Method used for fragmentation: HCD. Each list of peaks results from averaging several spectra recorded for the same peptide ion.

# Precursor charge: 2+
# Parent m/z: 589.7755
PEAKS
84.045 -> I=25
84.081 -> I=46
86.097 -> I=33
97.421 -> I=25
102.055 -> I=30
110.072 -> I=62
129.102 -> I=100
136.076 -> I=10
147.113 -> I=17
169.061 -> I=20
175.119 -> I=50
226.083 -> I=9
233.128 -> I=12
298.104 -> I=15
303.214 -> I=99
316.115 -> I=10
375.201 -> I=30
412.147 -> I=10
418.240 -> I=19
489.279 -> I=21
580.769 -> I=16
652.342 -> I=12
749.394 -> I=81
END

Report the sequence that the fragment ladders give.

The precursor ion at m/z 589.7755 carries charge 2+, so its neutral mass is 1177.536 Da.

Reading the y ions from the C-terminus, with water plus a proton (19.018) as the start:
y1 175.119: +156.101 = R
y2 303.214: +128.095 = K
y3 418.240: +115.026 = possibly D
y4 489.279: +71.039 = A
y5 652.342: +163.063 = Y
y6 749.394: +97.052 = P
From the final y ion to the full peptide (MH+): 429.15 = a gap of unknown composition

Putting the steps together: (429.15 Da)PYA(115.026 Da)KR. This is not a full sequence.

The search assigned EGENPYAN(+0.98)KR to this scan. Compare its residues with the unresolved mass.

EGEN weighs 429.150, for the gap of 429.15.
N(+0.98) weighs 115.027, for the gap of 115.026.
Total: 1177.536 Da calculated, 1177.536 Da from the precursor.

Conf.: near certain
Explained peaks:
175.119 y1
303.214 y2
418.240 y3
489.279 y4
652.342 y5
749.394 y6
375.201 y6^2+
316.115 b3
169.061 b2-H2O
298.104 b3-H2O
412.147 b4-H2O
102.055 a1
580.769 parent-H2O^2+
84.045 immonium E-H2O
84.081 immonium K-NH3
136.076 immonium Y